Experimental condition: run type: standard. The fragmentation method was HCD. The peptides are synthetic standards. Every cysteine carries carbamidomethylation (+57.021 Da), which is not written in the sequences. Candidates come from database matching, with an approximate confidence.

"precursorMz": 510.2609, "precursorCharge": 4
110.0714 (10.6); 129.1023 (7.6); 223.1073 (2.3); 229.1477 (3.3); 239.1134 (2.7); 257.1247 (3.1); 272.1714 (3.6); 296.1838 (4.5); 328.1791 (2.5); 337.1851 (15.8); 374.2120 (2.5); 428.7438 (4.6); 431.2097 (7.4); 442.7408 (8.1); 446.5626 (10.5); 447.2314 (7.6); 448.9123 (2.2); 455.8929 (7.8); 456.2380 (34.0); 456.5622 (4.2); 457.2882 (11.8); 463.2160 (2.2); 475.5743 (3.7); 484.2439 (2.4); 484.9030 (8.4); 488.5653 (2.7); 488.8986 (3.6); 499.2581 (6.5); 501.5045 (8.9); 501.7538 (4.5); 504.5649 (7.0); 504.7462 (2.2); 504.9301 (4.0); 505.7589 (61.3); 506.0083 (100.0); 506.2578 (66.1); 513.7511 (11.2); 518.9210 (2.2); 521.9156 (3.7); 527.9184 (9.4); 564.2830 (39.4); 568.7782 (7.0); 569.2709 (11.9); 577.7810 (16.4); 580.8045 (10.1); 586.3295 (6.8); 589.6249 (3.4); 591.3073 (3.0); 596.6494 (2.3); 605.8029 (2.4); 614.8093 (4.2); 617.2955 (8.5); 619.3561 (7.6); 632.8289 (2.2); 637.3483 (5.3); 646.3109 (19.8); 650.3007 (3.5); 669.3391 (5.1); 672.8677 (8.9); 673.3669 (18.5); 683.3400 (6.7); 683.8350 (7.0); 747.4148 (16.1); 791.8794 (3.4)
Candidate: SYRVIQHQDTHSEGKPR (prob. 99%)
Error: +0.2 ppm; Order taken from the database: S1-Y2, R3-I5, G14-K15, P16-R17
Peak annotations:
110.0714 (10.6) = imm(H); 129.1023 (7.6) = none; 223.1073 (2.3) = a2; 229.1477 (3.3) = y4++; 239.1134 (2.7) = internal TH; 257.1247 (3.1) = none; 272.1714 (3.6) = y2; 296.1838 (4.5) = none; 328.1791 (2.5) = y6-H2O++; 337.1851 (15.8) = y6++; 374.2120 (2.5) = b6++; 428.7438 (4.6) = none; 431.2097 (7.4) = y11+++; 442.7408 (8.1) = b7++; 446.5626 (10.5) = none; 447.2314 (7.6) = y8-H2O++; 448.9123 (2.2) = none; 455.8929 (7.8) = b11+++; 456.2380 (34.0) = y8++; 456.5622 (4.2) = none; 457.2882 (11.8) = y4; 463.2160 (2.2) = none; 475.5743 (3.7) = none; 484.2439 (2.4) = none; 484.9030 (8.4) = b12+++; 488.5653 (2.7) = none; 488.8986 (3.6) = none; 499.2581 (6.5) = none; 501.5045 (8.9) = none; 501.7538 (4.5) = none; 504.5649 (7.0) = none; 504.7462 (2.2) = y9-H2O++; 504.9301 (4.0) = none; 505.7589 (61.3) = p-H2O++++; 506.0083 (100.0) = p-NH3++++; 506.2578 (66.1) = p-NH3++++ 13C; 513.7511 (11.2) = y9++; 518.9210 (2.2) = none; 521.9156 (3.7) = none; 527.9184 (9.4) = b13+++; 564.2830 (39.4) = b9++; 568.7782 (7.0) = y10-H2O++; 569.2709 (11.9) = y10-NH3++; 577.7810 (16.4) = y10++; 580.8045 (10.1) = none; 586.3295 (6.8) = y5; 589.6249 (3.4) = b15+++; 591.3073 (3.0) = none; 596.6494 (2.3) = y15+++; 605.8029 (2.4) = b10-H2O++; 614.8093 (4.2) = b10++; 617.2955 (8.5) = none; 619.3561 (7.6) = b5; 632.8289 (2.2) = none; 637.3483 (5.3) = none; 646.3109 (19.8) = y11++; 650.3007 (3.5) = none; 669.3391 (5.1) = none; 672.8677 (8.9) = none; 673.3669 (18.5) = y6; 683.3400 (6.7) = b11++; 683.8350 (7.0) = none; 747.4148 (16.1) = b6; 791.8794 (3.4) = none